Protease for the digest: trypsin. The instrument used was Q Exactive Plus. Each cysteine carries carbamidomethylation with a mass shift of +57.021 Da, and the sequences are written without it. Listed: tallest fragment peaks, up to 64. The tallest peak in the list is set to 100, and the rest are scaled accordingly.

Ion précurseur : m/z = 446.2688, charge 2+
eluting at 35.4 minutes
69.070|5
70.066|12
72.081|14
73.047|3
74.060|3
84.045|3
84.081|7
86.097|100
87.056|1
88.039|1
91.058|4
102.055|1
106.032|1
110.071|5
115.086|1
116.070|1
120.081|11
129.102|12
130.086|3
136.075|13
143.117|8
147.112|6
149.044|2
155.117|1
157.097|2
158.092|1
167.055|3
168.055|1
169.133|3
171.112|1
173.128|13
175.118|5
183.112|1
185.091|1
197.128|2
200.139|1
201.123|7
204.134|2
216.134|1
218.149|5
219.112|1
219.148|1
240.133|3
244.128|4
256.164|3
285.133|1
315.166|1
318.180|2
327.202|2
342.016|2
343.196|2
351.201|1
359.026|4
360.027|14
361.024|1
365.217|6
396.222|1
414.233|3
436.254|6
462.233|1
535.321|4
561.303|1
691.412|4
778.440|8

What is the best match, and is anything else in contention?
- TVNVFAIK (0.85)
- TVNVFIAK (0.05)
The order of two neighbouring residues is in doubt.

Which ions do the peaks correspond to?
147.11 y1, 691.41 y6, 201.12 b2, 315.17 b3, 414.23 b4, 561.30 b5, 129.10 y1-H2O, 130.09 y1-NH3, 183.11 b2-H2O, 396.22 b4-H2O, 74.06 a1, 173.13 a2, 219.11 int FA, 318.18 int VFA, 72.08 imm. V, 84.08 imm. K-NH3, 86.10 imm. L/I, 87.06 imm. N, 120.08 imm. F

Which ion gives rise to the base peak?
The signal at m/z 86.097 corresponds to imm. L/I, namely the immonium ion of leucine or isoleucine.

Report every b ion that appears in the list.
b2, b3, b4 and b5.

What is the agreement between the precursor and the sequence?
From the calculated m/z, 446.2686, an error of +0.6 ppm follows.

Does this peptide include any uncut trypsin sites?
No, none.